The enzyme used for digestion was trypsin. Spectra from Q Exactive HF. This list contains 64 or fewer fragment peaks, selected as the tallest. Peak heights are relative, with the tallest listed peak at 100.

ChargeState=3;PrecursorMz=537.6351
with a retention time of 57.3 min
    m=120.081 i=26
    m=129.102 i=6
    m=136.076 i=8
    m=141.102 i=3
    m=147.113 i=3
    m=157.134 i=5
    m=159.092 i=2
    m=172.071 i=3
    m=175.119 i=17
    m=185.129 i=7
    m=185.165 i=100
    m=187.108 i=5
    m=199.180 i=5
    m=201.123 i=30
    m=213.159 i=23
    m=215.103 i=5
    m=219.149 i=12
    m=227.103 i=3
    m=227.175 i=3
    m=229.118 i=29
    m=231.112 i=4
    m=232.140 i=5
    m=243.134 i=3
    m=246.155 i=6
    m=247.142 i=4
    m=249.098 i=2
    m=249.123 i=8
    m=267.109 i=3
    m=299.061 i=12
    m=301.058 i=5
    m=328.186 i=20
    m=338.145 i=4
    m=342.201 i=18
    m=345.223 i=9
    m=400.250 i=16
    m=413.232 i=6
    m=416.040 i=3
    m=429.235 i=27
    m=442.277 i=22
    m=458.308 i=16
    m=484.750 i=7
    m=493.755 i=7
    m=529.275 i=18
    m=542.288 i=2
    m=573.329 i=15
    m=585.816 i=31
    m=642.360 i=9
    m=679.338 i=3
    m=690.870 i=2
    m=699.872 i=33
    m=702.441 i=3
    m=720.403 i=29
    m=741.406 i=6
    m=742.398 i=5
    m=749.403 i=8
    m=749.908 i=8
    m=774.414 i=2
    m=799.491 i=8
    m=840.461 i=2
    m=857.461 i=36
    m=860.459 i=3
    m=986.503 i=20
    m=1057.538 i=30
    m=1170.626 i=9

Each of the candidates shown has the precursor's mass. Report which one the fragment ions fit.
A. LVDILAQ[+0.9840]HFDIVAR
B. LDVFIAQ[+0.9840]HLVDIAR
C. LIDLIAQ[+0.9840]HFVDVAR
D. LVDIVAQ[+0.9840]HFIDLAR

A, peptide LVDILAQ[+0.9840]HFDIVAR. Compare the matched b and y ions: 19 for A, 7 for B, 6 for C and 9 for D.

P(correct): 0.99
Annotated peaks: {"y1": 175.119, "y2": 246.155, "y3": 345.223, "y4": 458.308, "y5": 573.329, "y6": 720.403, "y7": 857.461, "y7(2+)": 429.235, "y8": 986.503, "y8(2+)": 493.755, "y9": 1057.538, "y9(2+)": 529.275, "y10": 1170.626, "y10(2+)": 585.816, "y11(2+)": 642.360, "y12(2+)": 699.872, "y13(2+)": 749.403, "b2": 213.159, "b3": 328.186, "y8-H2O(2+)": 484.750, "y12-H2O(2+)": 690.870, "a2": 185.165, "internal-LA-CO": 157.134, "internal-LA": 185.129, "internal-VD-CO": 187.108, "internal-IL-CO": 199.180, "internal-DI-CO": 201.123, "internal-VD": 215.103, "internal-IL": 227.175, "internal-DI": 229.118, "internal-Q[+0.9840]H": 267.109, "internal-AQ[+0.9840]H": 338.145, "internal-DIL": 342.201, "Imm-F": 120.081, "y13(2+) iso1": 749.908}